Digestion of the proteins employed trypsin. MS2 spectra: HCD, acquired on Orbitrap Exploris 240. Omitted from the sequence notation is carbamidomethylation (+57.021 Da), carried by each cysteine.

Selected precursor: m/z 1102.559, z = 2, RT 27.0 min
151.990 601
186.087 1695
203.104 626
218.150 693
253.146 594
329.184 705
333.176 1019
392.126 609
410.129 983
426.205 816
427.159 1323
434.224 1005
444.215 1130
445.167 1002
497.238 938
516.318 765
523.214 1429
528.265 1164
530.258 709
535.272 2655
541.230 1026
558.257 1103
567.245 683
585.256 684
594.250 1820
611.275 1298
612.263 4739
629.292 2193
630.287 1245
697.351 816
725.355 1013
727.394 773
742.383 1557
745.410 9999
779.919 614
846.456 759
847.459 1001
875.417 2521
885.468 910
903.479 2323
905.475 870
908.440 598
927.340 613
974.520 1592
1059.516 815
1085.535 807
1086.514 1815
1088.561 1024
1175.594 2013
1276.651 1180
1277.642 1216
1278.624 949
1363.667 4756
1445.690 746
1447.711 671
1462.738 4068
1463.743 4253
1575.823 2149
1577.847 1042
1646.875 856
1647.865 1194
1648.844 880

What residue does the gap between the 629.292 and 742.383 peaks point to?
Peak-to-peak difference 113.091; matches leucine or isoleucine (L/I), residue mass 113.084.

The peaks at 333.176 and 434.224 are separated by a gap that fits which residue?
gap=101.048; residue=threonine (T); residue mass=101.048

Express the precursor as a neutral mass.
2203.103 Da, i.e. (m/z − 1.00728) × 2.

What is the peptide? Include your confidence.
NADGSLAIVSTSNAGTPLTTDAK
Estimated confidence: high

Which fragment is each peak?
b2+ = 186.087, int. TT = 203.104, y2+ = 218.150, int. GSLA = 329.184, y3+ = 333.176, b5-H2O+ = 427.159, y4+ = 434.224, b5+ = 445.167, int. PLTTD = 528.265, a6+ = 530.258, y5+ = 535.272, b6-NH3+ = 541.230, b6+ = 558.257, b7-H2O+ = 611.275, b7-NH3+ = 612.263, b7+ = 629.292, b8-NH3+ = 725.355, y7-H2O+ = 727.394, b8+ = 742.383, y7+ = 745.410, y8+ = 846.456, y9-H2O+ = 885.468, y9+ = 903.479, y10+ = 974.520, y11+ = 1088.561, y12+ = 1175.594, y13+ = 1276.651, y14+ = 1363.667, y15+ = 1462.738, y15+ iso1 = 1463.743, y16+ = 1575.823, y17+ = 1646.875, y17+ iso1 = 1647.865

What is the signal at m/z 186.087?
m/z 186.087: b2+, the first 2 residues (NA), charge 1+.

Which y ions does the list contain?
y2, y3, y4, y5, y7, y8, y9, y10, y11, y12, y13, y14, y15, y16 and y17.

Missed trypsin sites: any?
None.

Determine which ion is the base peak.
m/z 745.410 is due to y7+, that is, the last 7 residues (PLTTDAK), charge 1+.